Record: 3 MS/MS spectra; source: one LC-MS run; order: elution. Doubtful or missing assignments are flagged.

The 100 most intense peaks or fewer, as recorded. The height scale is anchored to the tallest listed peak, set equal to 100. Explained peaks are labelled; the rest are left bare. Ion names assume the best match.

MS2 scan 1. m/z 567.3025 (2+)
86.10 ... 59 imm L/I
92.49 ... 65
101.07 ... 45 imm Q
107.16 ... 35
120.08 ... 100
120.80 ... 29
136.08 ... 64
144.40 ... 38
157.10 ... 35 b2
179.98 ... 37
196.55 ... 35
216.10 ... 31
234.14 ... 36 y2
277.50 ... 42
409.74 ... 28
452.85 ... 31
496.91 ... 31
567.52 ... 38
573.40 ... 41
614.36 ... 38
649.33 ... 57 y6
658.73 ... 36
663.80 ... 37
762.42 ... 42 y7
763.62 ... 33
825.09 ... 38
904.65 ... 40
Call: VGSQIAC(cam)ALSK [90%]
Modifications: carbamidomethylation on C7
Molecular formula: C47H84N14O16S
Explained intensity: 24%
Bond coverage: 4 of 10
Stretches of unproven order: V1-G2, S3-Q4, A6-L9, S10-K11

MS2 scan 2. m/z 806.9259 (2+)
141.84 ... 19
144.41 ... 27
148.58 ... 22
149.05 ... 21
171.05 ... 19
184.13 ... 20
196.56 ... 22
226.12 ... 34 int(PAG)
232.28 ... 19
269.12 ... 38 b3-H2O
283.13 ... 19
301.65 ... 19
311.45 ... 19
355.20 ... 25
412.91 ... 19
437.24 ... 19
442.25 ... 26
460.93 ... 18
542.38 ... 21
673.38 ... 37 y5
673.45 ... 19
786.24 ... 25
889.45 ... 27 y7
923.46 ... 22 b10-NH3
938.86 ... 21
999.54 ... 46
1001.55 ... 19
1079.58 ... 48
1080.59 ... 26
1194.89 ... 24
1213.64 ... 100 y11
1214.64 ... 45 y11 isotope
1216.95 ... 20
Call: QGTLPAGVTDAQLWR [60%]

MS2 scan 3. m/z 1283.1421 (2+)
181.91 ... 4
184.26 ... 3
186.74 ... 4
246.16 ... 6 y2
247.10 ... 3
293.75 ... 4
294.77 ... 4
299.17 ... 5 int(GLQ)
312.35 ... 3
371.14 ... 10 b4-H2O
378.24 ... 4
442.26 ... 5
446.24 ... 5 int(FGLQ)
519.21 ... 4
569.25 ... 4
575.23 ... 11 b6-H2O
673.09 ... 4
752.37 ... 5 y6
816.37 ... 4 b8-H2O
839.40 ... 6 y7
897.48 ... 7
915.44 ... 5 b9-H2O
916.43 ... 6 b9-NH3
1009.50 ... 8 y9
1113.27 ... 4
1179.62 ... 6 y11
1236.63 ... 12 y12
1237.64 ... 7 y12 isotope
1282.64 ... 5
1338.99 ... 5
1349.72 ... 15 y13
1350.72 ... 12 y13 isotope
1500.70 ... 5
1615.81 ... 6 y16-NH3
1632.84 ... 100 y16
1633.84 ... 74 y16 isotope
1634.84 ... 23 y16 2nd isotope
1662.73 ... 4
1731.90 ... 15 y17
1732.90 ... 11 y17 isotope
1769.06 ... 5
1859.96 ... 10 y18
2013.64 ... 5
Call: EMGAFGLQVPADLGGLGLSNTQYAR [90%]
Modifications: none
Molecular formula: C112H177N31O36S
Explained intensity: 81%
Bond coverage: 10 of 24
Stretches of unproven order: E1-L7, P10-D12, G15-L16, G17-L18, N20-Y23, A24-R25

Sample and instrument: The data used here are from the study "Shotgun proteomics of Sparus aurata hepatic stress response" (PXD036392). The sample originates from Sparus aurata. Label-free shotgun proteomics of gilthead seabream liver to characterise the hepatic stress response. Three separate trials (overcrowding, repeated net handling with air exposure, and hypoxia) each compared a control group with a challenged group in triplicate tanks, with two fish sampled per tank. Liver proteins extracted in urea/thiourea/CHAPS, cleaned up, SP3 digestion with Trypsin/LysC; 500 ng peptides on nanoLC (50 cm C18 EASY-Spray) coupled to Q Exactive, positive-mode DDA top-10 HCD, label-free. Recorded for this sample: material: liver; trial: hypoxia; time: 48 h. Peptides were produced with trypsin as the protease. The instrument used was Q Exactive.